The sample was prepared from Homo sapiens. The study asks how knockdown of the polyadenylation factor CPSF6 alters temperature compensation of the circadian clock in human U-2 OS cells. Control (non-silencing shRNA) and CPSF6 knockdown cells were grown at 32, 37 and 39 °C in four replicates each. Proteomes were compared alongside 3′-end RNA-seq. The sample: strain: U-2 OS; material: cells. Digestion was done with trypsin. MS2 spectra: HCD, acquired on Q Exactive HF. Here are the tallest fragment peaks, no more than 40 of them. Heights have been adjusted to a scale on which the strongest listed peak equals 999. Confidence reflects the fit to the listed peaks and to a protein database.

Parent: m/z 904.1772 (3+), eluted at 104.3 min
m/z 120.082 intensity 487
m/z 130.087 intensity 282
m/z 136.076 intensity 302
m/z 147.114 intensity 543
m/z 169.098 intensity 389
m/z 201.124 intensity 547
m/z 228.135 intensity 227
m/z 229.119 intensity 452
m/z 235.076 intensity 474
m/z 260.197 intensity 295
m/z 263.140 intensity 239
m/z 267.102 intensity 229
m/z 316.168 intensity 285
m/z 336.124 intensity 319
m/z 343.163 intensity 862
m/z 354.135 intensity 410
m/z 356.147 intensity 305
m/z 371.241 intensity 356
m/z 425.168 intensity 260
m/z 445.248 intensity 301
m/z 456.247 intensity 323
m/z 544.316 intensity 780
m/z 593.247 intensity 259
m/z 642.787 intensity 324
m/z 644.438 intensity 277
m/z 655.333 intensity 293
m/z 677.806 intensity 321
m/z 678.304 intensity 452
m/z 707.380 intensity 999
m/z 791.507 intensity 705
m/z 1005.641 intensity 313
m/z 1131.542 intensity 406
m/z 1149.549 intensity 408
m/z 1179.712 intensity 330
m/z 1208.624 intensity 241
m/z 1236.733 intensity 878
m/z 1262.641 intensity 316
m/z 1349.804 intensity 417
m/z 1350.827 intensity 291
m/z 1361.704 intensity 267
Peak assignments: 147.114 [y1]; 260.197 [y2]; 644.438 [y6]; 791.507 [y7]; 1005.641 [y9]; 1179.712 [y11]; 1236.733 [y12]; 1349.804 [y13]; 445.248 [b4]; 544.316 [b5]; 707.380 [b6]; 1149.549 [b10]; 1262.641 [b11]; 1361.704 [b12]; 130.087 [y1-NH3]; 1131.542 [b10-H2O]; 201.124 [internal SL]; 263.140 [internal VY]; 356.147 [internal PEE]; 655.333 [internal PEESLV]; 120.082 [imm F]; 136.076 [imm Y]
Candidate: PSLFVYPEESLVIGSSTLFSALLIK [99%]
Elemental formula: C129H204N26O37; Calculated monoisotopic mass: 2709.4881 Da; Error: +8.0 ppm; Intensity explained: 60%; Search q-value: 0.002; Protein: X-ray repair cross-complementing protein 6 (XRCC6, P12956); Residues: 364-388; Taxon: Homo sapiens